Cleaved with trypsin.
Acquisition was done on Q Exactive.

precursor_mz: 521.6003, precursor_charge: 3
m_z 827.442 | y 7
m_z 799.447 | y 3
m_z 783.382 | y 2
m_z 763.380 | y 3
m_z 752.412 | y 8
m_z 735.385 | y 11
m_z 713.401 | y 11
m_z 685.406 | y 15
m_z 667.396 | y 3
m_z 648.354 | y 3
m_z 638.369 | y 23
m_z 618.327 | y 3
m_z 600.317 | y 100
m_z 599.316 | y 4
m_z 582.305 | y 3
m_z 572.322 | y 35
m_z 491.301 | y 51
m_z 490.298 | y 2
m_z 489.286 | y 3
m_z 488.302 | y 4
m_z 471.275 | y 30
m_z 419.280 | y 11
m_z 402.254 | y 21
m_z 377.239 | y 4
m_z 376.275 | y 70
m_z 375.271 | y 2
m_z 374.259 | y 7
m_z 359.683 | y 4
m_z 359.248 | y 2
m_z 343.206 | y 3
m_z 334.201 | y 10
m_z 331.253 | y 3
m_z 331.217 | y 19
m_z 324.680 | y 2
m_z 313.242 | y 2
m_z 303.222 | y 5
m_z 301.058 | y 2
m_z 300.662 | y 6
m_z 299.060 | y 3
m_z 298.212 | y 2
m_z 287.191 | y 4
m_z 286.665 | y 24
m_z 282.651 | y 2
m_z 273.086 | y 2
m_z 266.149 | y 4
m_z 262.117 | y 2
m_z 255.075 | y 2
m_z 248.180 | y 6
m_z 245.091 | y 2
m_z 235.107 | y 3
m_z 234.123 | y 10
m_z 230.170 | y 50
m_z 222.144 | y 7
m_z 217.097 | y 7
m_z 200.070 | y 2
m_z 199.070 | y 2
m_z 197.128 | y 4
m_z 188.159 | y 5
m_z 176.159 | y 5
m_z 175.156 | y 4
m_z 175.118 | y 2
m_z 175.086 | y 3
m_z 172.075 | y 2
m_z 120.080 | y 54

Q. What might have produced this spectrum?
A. (tmt)-TAS(ph)EINFDK(tmt) (high)

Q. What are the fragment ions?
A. Imm-F at 120.080, cleaved tag at 230.170, int NF-CO at 234.123, int NF at 262.117, a1 at 303.222, b1 at 331.217, y1-NH3 at 359.248, a2 at 374.259, y1 at 376.275, b2 at 402.254, b3-H3PO4 at 471.275, y2 at 491.301, b4-H3PO4 at 600.317, y3 at 638.369, b5-H3PO4 at 713.401, y4-NH3 at 735.385, y4 at 752.412, b6-H3PO4 at 827.442

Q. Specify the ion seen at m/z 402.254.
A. At m/z 402.254 the ion is b2, which denotes the first 2 residues (TA), charge 1+.